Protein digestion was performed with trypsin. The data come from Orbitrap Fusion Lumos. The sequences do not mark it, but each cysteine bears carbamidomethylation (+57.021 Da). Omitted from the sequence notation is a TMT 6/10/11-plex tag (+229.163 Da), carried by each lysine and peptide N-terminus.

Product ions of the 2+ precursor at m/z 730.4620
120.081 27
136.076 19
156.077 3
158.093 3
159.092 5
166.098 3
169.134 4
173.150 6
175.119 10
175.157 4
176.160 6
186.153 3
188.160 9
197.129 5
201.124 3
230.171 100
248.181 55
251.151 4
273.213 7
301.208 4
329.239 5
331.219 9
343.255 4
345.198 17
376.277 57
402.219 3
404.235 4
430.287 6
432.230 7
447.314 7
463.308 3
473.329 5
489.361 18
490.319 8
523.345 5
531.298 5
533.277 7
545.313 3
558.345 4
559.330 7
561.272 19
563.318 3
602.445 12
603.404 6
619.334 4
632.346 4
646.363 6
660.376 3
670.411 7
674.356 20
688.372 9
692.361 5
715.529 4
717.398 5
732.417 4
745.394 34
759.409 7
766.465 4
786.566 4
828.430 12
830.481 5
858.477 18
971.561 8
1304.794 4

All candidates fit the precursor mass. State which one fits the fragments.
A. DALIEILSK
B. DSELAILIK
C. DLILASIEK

Which one? B, DSELAILIK. b and y ions with a match: 3 for A, 12 for B and 2 for C.

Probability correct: 99%
Ions assigned: 376.277 -> y1 +K, 489.361 -> y2 +I, 602.445 -> y3 +L, 715.529 -> y4 +I, 786.566 -> y5 +A, 345.198 -> b1 +D, 432.230 -> b2 +S, 561.272 -> b3 +E, 674.356 -> b4 +L, 745.394 -> b5 +A, 858.477 -> b6 +I, 971.561 -> b7 +L, 404.235 -> a2, 533.277 -> a3, 646.363 -> a4, 717.398 -> a5, 830.481 -> a6, 230.171 -> cleaved tag